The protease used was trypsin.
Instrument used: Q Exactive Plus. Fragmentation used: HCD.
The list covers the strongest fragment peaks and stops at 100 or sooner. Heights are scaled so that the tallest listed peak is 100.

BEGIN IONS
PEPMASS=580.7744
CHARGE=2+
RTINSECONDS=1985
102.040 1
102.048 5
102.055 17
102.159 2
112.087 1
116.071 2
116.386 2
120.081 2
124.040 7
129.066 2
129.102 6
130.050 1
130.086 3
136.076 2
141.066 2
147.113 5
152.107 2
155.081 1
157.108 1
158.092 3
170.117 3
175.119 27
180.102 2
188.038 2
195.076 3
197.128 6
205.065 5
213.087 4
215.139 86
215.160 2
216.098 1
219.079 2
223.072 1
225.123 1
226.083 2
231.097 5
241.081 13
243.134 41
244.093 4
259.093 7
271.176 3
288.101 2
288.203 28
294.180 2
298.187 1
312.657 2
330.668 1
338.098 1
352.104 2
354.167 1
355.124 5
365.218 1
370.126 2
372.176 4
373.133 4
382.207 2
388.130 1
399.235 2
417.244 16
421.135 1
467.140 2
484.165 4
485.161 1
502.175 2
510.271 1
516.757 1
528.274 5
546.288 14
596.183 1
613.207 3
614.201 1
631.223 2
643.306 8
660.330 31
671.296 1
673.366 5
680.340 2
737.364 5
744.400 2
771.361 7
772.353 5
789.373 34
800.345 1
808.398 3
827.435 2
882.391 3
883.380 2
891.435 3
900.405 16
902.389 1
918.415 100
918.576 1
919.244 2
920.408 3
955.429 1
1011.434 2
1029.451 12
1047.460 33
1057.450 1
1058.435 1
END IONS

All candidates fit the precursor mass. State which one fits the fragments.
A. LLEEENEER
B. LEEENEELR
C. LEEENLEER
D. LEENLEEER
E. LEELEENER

Choice B, LEEENEELR. Matched b and y ions per candidate: 2 for A, 11 for B, 9 for C, 6 for D and 6 for E.

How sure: 99%
Annotation:
102.055  imm(E)
112.087  imm(R-NH3)
157.108  y1-H2O+
158.092  y1-NH3+
175.119  y1+
215.139  a2+
216.098  int(EN-CO)
225.123  b2-H2O+
226.083  int(EN-H2O)
231.097  int(EE-CO)
241.081  int(EE-H2O)
243.134  b2+
244.093  int(EN)
259.093  int(EE)
271.176  y2-NH3+
288.203  y2+
330.668  y5++
354.167  b3-H2O+
355.124  int(EEN-H2O)
372.176  b3+
373.133  int(EEN)
399.235  y3-H2O+
417.244  y3+
502.175  int(EEEN)
528.274  y4-H2O+
546.288  y4+
643.306  y5-NH3+
660.330  y5+
771.361  y6-H2O+
772.353  y6-NH3+
789.373  y6+
900.405  y7-H2O+
918.415  y7+
1029.451  y8-H2O+
1047.460  y8+